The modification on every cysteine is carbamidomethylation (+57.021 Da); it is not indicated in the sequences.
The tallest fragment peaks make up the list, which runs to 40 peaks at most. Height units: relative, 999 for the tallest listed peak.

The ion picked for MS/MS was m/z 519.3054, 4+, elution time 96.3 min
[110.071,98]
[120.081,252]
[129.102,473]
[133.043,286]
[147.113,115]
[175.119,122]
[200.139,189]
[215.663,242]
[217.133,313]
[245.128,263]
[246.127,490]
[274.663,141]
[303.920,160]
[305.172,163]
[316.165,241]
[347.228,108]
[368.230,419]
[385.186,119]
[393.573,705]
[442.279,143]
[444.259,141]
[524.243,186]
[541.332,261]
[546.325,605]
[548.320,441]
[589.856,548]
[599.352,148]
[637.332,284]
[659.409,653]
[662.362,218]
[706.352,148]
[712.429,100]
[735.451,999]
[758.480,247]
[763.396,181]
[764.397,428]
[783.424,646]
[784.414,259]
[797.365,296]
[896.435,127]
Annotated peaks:
imm(H) 110.071
imm(F) 120.081
y_1+ 175.119
a_3+ 200.139
internal PFA 316.165
y_7++ 368.230
y_11+++ 393.573
y_4+ 442.279
internal PFAK 444.259
y_10++ 541.332
y_11++ 589.856
y_7+ 735.451
b_8+ 783.424
Peptide call: AGVHTFLGIPFAKPPVGPLR (0.90)
Chemical formula: C100H156N26O22; Calculated mass: 2073.1888 Da; Explained intensity: 40%; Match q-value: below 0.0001; Order taken from the database: A1-G8, F11-K13, P14-V16, G17-L19
Likely interfering peptide: SLHDALCVLAQTVK, 3+, precursor 518.95. Ions: y_1+ 147.113, y_3+ 347.228, b_5+ 524.243, y_5+ 546.325, b_6+ 637.332, y_6+ 659.409, y_7+ 758.480, b_7+ 797.365, b_8+ 896.435

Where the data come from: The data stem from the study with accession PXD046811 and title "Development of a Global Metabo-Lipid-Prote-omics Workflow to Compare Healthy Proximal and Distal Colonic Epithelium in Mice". Sample organism: Mus musculus. Sample conditions: genotype: wild type; health: healthy. Digested with trypsin. Precursors were fragmented using HCD; instrument: Q Exactive HF-X.